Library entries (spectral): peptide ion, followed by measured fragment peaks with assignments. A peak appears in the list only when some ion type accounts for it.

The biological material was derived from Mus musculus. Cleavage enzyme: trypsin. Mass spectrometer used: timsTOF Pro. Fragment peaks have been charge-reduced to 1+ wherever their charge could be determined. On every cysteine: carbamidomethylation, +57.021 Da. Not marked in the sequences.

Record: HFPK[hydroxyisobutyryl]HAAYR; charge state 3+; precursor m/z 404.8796
235.106=11 <internal-AY>
257.138=48 <a2>
285.131=56 <b2>
312.189=12 <internal-PK[hydroxyisobutyryl]>
399.209=32 <parent-17^3+>
409.219=97 <y3>
416.223=11 <y6^2+>
449.248=12 <internal-PK[hydroxyisobutyryl]H>
480.253=289 <y4>
568.324=31 <a4>
578.307=14 <b4-18>
596.317=107 <b4>
617.316=135 <y5>
705.380=72 <a5>
733.377=95 <b5>
804.410=33 <b6>
831.450=54 <y6>
928.497=191 <y7>
1075.567=178 <y8>
1212.626=999 <parent>
Certainty: 0.90